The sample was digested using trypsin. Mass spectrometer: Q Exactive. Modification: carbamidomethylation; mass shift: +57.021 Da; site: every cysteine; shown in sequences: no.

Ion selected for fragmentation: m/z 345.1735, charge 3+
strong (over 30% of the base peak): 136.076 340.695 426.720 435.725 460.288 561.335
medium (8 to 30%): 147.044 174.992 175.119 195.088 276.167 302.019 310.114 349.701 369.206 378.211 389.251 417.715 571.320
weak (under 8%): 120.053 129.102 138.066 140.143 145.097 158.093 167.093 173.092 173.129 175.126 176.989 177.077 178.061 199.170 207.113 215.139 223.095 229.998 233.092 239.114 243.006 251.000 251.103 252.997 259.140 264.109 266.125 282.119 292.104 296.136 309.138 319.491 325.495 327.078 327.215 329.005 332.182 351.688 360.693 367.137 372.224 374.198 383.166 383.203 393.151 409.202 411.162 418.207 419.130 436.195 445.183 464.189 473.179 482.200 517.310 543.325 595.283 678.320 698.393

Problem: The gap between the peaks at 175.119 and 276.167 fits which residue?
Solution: The two peaks differ by 101.048; this matches threonine (T), residue mass 101.048.

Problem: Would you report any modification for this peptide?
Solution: No, nothing to report.

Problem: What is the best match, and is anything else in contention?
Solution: YDGHTALTR [confident, 99%]

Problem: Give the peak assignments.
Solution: 136.076 immonium Y; 145.097 int TA-CO; 158.093 y1-NH3; 167.093 int GH-CO; 173.092 int TA; 175.119 y1; 195.088 int GH; 215.139 int LT; 239.114 int HT; 251.103 a2; 259.140 y2-NH3; 276.167 y2; 296.136 int GHT; 310.114 int DGH; 340.695 y6-H2O++; 349.701 y6++; 369.206 y7-H2O++; 372.224 y3-NH3; 378.211 y7++; 389.251 y3; 411.162 int DGHT; 426.720 y8-H2O++; 435.725 y8++; 445.183 a4; 460.288 y4; 473.179 b4; 543.325 y5-H2O; 561.335 y5; 698.393 y6

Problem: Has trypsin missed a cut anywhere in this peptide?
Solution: No missed cleavages.